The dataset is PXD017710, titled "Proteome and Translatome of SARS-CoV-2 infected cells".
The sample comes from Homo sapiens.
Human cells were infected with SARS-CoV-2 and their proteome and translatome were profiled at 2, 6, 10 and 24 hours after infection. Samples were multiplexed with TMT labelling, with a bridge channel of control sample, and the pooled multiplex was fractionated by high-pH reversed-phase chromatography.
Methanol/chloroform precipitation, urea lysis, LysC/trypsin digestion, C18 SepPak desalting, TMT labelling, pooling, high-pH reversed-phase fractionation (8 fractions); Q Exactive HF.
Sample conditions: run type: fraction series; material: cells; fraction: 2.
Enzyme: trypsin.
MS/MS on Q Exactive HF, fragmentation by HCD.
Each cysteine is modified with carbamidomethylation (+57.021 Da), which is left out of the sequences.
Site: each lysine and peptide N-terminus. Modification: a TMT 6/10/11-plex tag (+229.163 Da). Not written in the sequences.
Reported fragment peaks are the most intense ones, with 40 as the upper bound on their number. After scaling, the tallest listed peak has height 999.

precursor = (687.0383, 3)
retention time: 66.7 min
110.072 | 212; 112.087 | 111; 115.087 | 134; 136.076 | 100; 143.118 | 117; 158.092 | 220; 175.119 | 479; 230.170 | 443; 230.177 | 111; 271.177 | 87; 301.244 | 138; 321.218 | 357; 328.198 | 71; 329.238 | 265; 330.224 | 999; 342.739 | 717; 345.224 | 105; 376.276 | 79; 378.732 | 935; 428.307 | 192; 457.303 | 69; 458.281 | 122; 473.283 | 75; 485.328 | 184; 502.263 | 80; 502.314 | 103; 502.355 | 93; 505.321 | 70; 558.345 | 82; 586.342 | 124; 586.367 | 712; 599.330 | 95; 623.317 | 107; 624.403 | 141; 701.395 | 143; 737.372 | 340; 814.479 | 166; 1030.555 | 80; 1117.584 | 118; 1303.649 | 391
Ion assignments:
* 112.087 = imm R-NH3
* 158.092 = y1-NH3
* 175.119 = y1
* 230.170 = whole tag
* 271.177 = y2-NH3
* 301.244 = a1
* 321.218 = b4^2+
* 328.198 = y3-NH3
* 329.238 = b1
* 345.224 = y3
* 378.732 = b5^2+
* 428.307 = b2
* 473.283 = y4
* 485.328 = b3
* 586.367 = y5
* 623.317 = b10^2+
* 624.403 = b4-NH3
* 701.395 = y6
* 737.372 = b12^2+
* 814.479 = y7
* 1030.555 = y9
* 1117.584 = y10
* 1303.649 = y12
Candidates:
* VVGRN[Deamidated]GESSELDLQGIR | secure
Calculated mass: 2058.0908 Da
Precursor mass error: +1.1 ppm
Cleavages seen: 13 of 16
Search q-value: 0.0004
Taxon: Homo sapiens
Measured neutral mass: 2058.093 Da
Order not shown by the fragments: G6-E7, S9-E10, G15-I16